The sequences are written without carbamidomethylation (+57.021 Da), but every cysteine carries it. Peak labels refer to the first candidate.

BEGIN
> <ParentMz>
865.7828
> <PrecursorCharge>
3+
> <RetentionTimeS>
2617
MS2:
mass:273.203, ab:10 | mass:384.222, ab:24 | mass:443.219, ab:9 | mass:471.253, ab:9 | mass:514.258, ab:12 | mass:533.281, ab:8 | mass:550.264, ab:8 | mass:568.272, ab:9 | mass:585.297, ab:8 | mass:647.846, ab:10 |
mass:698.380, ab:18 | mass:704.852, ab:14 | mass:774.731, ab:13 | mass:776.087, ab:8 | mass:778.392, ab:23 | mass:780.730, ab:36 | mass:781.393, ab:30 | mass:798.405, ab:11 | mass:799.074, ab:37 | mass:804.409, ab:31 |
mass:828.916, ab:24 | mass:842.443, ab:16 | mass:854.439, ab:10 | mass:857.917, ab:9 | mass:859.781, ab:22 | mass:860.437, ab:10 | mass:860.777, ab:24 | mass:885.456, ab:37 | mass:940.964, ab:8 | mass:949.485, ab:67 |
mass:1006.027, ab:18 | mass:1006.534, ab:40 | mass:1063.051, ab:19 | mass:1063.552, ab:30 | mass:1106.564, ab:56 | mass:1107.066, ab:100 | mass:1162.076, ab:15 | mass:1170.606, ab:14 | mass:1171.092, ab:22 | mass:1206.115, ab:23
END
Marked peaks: 533.281 -> y9(2+); 704.852 -> y12(2+) +DDL; 778.392 -> y13(2+) +F; 828.916 -> y14(2+) +T; 885.456 -> y15(2+) +I; 949.485 -> y16(2+) +Q; 1006.027 -> y17(2+) +I; 1063.051 -> y18(2+) +N; 1106.564 -> y19(2+) +S; 1170.606 -> y20(2+) +Q; 780.730 -> y20(3+); 1206.115 -> y21(2+) +A; 804.409 -> y21(3+); 384.222 -> b4; 471.253 -> b5 +S; 585.297 -> b6 +N; 698.380 -> b7 +I; 940.964 -> y16-NH3(2+); 1162.076 -> y20-NH3(2+); 568.272 -> b6-NH3; 859.781 -> parent-H2O(3+); 1006.534 -> y17(2+)+i; 1063.552 -> y18(2+)+i; 1107.066 -> y19(2+)+i
Ranking:
1) ALAQSNIQITFDDLKEFTSNAIR - secure, 99%
Mods: none
Chemical formula: C114H183N31O38
Monoisotopic mass: 2594.3340 Da
Bond coverage: 11 of 22
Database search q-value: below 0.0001
Neutral mass: 2594.327 Da
Order not shown by the fragments: A1-L2, D12-L14, K15-R23

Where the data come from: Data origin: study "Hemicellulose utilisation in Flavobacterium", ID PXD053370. Source species: Flavobacterium sp. F52. The sample: strain: DSM2064 (UW101); material: whole cells; medium: minimal A medium with xyloglucan. Protease for the digest: trypsin. Which instrument? Orbitrap Fusion.